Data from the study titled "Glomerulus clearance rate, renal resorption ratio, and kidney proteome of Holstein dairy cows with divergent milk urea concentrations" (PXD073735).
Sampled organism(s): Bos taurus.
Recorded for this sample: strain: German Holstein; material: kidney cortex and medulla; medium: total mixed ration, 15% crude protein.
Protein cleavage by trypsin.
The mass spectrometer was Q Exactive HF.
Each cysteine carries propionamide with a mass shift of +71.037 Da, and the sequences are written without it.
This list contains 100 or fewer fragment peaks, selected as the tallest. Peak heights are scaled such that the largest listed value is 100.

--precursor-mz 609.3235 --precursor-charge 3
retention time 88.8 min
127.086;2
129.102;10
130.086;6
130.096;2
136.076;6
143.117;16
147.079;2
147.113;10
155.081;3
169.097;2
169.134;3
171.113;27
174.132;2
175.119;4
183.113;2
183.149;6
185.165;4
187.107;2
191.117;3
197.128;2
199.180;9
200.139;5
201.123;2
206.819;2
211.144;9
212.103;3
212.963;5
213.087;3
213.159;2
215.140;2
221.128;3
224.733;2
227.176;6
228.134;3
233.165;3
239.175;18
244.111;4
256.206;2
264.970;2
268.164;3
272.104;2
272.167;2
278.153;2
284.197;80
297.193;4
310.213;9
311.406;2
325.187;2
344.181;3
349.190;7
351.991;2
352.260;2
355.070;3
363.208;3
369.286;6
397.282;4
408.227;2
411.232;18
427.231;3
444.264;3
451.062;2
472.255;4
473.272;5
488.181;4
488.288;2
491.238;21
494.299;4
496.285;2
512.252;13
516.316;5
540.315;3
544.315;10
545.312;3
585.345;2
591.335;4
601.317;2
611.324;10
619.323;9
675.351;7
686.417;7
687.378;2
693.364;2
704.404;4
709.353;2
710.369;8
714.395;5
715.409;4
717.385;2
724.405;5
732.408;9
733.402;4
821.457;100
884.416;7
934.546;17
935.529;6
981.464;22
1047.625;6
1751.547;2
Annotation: 147.113 (y1) | 494.299 (y4) | 710.369 (y6) | 884.416 (y7) | 981.464 (y8) | 491.238 (y8++) | 155.081 (b2) | 212.103 (b3) | 325.187 (b4) | 472.255 (b5) | 619.323 (b6) | 732.408 (b7) | 129.102 (y1-H2O) | 130.086 (y1-NH3) | 601.317 (b6-H2O) | 714.395 (b7-H2O) | 127.086 (a2) | 297.193 (a4)
What it could be:
#1 GPGLFFILPCTDSFIK | firm, 99%
Modifications: only the fixed ones
Calculated mass: 1824.9484 Da
Backbone bonds with an ion: 11 of 15
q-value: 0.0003
From protein: Stomatin (STOM, A0AAA9RSI1)
Protein's organism: Bos taurus
Neutral mass: 1824.949 Da
Order not shown by the fragments: G1-P2, T11-D12, S13-I15